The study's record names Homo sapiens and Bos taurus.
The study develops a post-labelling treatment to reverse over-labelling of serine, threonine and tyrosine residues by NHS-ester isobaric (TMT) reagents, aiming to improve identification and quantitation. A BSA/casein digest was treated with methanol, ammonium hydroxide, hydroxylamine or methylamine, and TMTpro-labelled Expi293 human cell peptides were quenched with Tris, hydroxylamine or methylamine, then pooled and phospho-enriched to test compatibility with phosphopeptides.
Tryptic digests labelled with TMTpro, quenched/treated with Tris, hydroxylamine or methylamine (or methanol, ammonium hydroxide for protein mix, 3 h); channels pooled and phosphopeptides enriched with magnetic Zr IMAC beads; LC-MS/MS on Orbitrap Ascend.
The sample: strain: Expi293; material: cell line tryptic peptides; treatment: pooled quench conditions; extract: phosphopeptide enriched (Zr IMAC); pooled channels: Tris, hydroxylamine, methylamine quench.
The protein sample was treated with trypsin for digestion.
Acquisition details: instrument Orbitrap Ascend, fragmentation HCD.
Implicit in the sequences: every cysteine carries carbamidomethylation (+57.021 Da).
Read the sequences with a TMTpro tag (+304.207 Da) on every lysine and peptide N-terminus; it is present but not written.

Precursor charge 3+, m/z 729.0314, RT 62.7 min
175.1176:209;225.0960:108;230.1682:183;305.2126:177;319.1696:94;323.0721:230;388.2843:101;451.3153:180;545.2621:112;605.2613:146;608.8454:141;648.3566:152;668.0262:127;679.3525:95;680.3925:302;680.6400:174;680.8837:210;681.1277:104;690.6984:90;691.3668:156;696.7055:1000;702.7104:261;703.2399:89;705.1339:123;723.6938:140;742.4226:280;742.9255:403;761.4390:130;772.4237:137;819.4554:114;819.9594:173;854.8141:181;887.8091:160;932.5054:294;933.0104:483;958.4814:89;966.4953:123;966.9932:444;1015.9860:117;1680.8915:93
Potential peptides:
#1 S[+79.9663]LSQQIENIRSPEGSR (30%)
#2 SLS[+79.9663]QQIENIRSPEGSR (15%)
#3 SLSQQIENIRS[+79.9663]PEGSR (15%)
Localization is not certain.
Peaks accounted for, taking the likeliest candidate: 175.1176: y1, 305.2126: whole tag, 319.1696: y3, 545.2621: y5